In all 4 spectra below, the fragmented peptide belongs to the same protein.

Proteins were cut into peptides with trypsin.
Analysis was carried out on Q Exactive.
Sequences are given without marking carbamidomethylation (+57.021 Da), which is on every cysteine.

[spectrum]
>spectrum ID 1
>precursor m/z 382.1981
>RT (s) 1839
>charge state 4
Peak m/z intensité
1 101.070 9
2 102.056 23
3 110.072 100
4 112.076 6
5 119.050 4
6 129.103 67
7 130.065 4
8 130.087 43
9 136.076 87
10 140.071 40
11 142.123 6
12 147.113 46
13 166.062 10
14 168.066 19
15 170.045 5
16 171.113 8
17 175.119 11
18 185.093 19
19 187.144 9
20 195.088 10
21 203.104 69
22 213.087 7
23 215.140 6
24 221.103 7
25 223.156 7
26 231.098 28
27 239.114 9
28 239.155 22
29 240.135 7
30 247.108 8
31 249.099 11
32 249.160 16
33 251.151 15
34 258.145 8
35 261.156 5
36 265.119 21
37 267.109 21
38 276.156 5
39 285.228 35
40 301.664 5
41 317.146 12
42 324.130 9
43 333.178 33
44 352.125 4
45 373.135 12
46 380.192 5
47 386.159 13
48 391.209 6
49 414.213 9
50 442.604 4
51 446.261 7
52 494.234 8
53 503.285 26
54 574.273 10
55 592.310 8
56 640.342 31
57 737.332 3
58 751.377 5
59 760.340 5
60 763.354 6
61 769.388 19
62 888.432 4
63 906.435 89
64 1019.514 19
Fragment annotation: 147.11 y1 +K, 276.16 y2 +E, 333.18 y3 +G, 446.26 y4 +I, 503.29 y5 +G, 640.34 y6 +H, 769.39 y7 +E, 906.44 y8 +H, 215.14 b2 +IT, 129.10 y1-H2O, 130.09 y1-NH3, 258.15 y2-H2O, 751.38 y7-H2O, 888.43 y8-H2O, 187.14 a2, 171.11 internal GI, 195.09 internal HG, 203.10 internal TE-CO, 213.09 internal TE-H2O, 223.16 internal LH-CO, 231.10 internal TE, 239.11 internal HE-CO, 249.10 internal HE-H2O, 251.15 internal LH, 267.11 internal HE, 324.13 internal EHG, 380.19 internal LHE, 414.21 internal YLH, 102.06 imm(E), 110.07 imm(H), 136.08 imm(Y)
First choice: ITEYLHEHGIGEK - 99%

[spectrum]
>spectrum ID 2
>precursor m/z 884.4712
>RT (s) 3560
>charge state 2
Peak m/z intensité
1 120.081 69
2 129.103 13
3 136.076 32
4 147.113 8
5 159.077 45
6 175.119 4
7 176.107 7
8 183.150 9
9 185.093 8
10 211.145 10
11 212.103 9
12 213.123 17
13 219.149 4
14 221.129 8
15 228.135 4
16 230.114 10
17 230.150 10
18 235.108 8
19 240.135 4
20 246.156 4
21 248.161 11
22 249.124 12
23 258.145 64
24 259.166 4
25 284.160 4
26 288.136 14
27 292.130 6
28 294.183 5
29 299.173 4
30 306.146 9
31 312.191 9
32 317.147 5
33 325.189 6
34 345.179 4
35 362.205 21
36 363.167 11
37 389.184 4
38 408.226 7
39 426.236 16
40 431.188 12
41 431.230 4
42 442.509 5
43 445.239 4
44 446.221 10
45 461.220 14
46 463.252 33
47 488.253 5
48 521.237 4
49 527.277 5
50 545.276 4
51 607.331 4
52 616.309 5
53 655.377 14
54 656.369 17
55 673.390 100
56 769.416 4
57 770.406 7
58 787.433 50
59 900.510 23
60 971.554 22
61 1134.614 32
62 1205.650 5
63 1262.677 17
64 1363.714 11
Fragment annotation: 147.11 y1 +K, 248.16 y2 +T, 362.21 y3 +N, 463.25 y4 +T, 673.39 y6 +PL, 787.43 y7 +N, 900.51 y8 +I, 971.55 y9 +A, 1134.61 y10 +Y, 1205.65 y11 +A, 1262.68 y12 +G, 1363.71 y13 +T, 159.08 b2 +TG, 258.15 b3 +V, 129.10 y1-H2O, 345.18 y3-NH3, 445.24 y4-H2O, 446.22 y4-NH3, 655.38 y6-H2O, 656.37 y6-NH3, 769.42 y7-H2O, 770.41 y7-NH3, 240.14 b3-H2O, 488.25 b5-H2O, 545.28 b6-H2O, 616.31 b7-H2O, 230.15 a3, 183.15 internal PL-CO, 211.15 internal PL, 212.10 internal NP, 221.13 internal FT-CO, 228.14 internal IN, 230.11 internal TGA, 235.11 internal AY, 249.12 internal FT, 288.14 internal FTG-H2O, 292.13 internal GAY, 294.18 internal PLT-H2O, 299.17 internal AIN, 306.15 internal FTG, 312.19 internal PLT, 317.15 internal TNT, 325.19 internal INP, 363.17 internal GAYA, 426.24 internal NPLT, 120.08 imm(F), 136.08 imm(Y)
First choice: TGVFTGAYAINPLTNTK - 99%

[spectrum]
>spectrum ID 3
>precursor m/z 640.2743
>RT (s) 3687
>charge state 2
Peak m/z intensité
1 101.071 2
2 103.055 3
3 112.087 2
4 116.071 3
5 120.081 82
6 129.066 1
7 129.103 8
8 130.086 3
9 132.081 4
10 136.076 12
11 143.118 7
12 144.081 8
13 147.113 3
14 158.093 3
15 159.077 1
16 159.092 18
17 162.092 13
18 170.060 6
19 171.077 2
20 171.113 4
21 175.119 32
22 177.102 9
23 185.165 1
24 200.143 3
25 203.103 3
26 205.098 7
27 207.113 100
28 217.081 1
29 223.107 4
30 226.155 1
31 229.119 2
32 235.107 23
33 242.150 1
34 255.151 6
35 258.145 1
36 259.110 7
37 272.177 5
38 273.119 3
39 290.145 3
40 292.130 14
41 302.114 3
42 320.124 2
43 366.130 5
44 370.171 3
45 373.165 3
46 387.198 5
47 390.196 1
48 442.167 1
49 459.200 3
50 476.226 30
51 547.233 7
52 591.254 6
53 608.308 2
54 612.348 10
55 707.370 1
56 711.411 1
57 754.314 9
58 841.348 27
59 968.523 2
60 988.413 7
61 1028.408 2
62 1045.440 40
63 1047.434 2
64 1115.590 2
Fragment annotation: 175.12 y1 +R, 290.15 y2 +D, 476.23 y3 +W, 591.25 y4 +D, 754.31 y5 +Y, 841.35 y6 +S, 988.41 y7 +F, 1045.44 y8 +G, 235.11 b2 +SF, 292.13 b3 +G, 158.09 y1-NH3, 273.12 y2-NH3, 459.20 y3-NH3, 1028.41 y8-NH3, 207.11 a2, 177.10 internal FG-CO, 205.10 internal FG, 302.11 internal DW, 366.13 internal SYD, 112.09 imm(R-NH3), 120.08 imm(F), 136.08 imm(Y), 159.09 imm(W)
First choice: SFGFSYDWDR - 99%
Likely interfering peptide: GLASELVAFGADK/2 at m/z 639.34, with 147.11 y1, 171.11 b2, 242.15 b3, 390.20 y4, 608.31 y6, 707.37 y7

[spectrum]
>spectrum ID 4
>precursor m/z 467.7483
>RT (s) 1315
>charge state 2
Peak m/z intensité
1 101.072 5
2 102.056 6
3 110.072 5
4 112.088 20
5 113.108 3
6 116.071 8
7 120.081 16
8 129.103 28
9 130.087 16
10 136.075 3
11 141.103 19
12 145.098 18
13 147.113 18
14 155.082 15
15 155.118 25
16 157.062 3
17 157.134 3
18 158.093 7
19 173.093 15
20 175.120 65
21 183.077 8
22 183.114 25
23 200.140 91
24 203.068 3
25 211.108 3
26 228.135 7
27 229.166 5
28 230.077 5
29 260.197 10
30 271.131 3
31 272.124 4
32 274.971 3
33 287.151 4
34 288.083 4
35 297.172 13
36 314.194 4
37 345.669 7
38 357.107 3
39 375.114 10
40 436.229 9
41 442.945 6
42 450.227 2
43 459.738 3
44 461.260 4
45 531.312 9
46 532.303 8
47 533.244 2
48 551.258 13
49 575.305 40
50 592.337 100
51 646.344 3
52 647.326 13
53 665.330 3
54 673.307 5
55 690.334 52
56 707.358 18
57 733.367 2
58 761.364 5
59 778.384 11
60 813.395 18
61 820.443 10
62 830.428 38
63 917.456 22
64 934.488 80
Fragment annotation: 175.12 y1 +R, 592.34 y4 +NFR, 707.36 y5 +D, 820.44 y6 +I, 228.14 b2 +NI, 158.09 y1-NH3, 314.19 y2-NH3, 461.26 y3-NH3, 575.31 y4-NH3, 690.33 y5-NH3, 345.67 y5-NH3++, 211.11 b2-NH3, 200.14 a2, 934.49 p, 230.08 internal DN, 533.24 internal DNFR, 112.09 imm(R-NH3), 120.08 imm(F)
First choice: NIDNFRR - 99%

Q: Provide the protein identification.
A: Leucine--tRNA ligase (leuS, A0AAE6M7K1, Treponema phagedenis).

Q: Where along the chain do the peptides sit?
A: NIDNFRR (114-120), SFGFSYDWDR (124-133), TGVFTGAYAINPLTNTK (317-333), ITEYLHEHGIGEK (423-435).

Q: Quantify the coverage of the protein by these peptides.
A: Coverage by residue: 47 of 861 (5%).